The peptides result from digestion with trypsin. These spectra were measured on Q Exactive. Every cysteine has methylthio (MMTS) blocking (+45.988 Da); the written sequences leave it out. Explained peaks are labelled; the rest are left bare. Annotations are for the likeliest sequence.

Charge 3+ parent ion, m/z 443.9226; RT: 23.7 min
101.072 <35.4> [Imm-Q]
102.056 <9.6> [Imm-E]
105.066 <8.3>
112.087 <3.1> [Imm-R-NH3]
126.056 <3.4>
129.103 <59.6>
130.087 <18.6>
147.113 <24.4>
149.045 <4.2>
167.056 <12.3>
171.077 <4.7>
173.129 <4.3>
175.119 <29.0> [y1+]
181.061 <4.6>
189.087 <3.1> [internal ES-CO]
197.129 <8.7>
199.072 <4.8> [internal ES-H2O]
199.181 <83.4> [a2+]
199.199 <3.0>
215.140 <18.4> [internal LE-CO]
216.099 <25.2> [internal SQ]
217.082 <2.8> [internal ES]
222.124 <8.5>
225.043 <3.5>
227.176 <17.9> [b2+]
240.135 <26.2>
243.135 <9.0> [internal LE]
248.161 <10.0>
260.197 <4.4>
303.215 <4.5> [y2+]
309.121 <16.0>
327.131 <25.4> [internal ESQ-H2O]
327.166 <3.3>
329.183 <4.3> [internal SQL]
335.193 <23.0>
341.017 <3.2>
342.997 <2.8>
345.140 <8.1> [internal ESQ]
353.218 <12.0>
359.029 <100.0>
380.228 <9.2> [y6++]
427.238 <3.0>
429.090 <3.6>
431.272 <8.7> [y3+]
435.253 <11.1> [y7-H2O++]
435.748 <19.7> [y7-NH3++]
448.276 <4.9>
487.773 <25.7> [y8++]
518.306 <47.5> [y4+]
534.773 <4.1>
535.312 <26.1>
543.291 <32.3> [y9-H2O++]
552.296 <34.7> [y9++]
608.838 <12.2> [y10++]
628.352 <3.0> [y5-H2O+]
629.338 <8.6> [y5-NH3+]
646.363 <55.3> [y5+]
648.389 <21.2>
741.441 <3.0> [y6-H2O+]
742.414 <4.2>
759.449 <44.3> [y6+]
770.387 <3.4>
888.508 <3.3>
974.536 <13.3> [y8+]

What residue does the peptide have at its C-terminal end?
Arginine, written R.

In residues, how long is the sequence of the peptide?
It contains 11 residues.

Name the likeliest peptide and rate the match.
#1 LLESQLQSQKR	99%

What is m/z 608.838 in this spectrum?
m/z 608.838 is labelled y10++, which refers to the last 10 residues (LESQLQSQKR), charge 2+.

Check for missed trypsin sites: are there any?
Missed sites: 1, after K10.

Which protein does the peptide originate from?
Unconventional myosin-Va (Myo5a, Q99104), residues 1321 to 1331.

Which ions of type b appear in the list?
b2.